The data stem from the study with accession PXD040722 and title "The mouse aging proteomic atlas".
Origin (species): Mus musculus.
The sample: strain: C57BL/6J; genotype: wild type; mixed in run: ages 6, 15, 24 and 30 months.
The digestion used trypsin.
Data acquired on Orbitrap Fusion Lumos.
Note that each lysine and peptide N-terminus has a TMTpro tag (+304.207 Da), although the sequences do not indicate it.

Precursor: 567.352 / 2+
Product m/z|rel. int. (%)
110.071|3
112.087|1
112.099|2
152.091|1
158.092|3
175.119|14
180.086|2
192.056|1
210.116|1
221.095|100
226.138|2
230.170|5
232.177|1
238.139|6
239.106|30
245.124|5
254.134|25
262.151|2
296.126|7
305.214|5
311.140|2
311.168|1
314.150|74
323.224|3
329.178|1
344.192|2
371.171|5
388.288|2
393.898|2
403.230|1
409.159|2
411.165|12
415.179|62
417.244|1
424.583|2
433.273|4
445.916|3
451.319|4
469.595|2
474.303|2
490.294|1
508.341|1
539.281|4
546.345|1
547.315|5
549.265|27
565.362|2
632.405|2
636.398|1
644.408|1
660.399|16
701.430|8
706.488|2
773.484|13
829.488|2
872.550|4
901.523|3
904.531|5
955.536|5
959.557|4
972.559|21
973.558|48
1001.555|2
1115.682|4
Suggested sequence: QGGILVSR
Confidence: 0.90
Next best: none found
Molecular formula: C43[13C]7H89N13[15N]2O14; Monoisotopic mass: 1132.6889 Da; Intensity explained: 15%; Cleavages seen: 7 of 7; Protein: CMRF35-like molecule 9 (Cd300lg, Q1ERP8); Measured neutral mass: 1132.689 Da; Order not fixed by the main ion series: none
Identified fragments:
mz,ion
112.09,R-NH3 immonium
158.09,y1-NH3+
175.12,y1+
245.12,y2-NH3+
262.15,y2+
305.21,intact tag
344.19,y3-NH3+
433.27,b1+
474.30,y4+
490.29,b2+
547.32,b3+
632.41,a4+
644.41,y6+
660.40,b4+
701.43,y7+
773.48,b5+
872.55,b6+